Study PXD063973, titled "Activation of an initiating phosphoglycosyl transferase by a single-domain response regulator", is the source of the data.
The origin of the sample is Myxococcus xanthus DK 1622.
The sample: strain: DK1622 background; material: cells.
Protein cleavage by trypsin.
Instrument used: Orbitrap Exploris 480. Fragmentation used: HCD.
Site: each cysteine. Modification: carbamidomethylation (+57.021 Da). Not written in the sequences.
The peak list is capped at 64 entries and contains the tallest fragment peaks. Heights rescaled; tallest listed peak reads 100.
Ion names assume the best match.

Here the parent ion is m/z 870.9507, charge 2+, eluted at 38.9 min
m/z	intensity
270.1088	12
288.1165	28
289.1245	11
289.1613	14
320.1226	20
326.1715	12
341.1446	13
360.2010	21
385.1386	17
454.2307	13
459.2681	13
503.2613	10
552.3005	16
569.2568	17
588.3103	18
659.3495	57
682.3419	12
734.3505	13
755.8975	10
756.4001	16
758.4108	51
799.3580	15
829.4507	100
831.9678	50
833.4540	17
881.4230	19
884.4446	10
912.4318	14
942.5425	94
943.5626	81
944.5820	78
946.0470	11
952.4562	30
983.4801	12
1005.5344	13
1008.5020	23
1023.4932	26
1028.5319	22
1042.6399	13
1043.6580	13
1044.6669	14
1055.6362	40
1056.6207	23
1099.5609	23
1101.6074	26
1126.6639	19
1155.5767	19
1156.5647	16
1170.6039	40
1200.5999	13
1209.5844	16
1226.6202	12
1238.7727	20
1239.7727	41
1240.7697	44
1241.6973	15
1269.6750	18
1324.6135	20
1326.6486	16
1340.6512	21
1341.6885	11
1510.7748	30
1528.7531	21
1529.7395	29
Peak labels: y3 at 289.16, y4 at 360.20, y5 at 459.27, y6 at 588.31, y7 at 659.35, y8 at 758.41, y9 at 829.45, y10 at 942.54, y11 at 1055.64, y12 at 1126.66, y13 at 1241.70, y16 at 1510.77, y16^2+ at 755.90, b8 at 799.36, b9 at 912.43, b10 at 983.48, int. GPD at 270.11, int. GPDD at 385.14, y16^2+ iso1 at 756.40
ID: VMGPDDALLAVAEVAGGR (near certain, 99%)
Modified residues: none; Source protein: tRNA pseudouridine synthase B (truB, Q1DAM3); Species: Myxococcus xanthus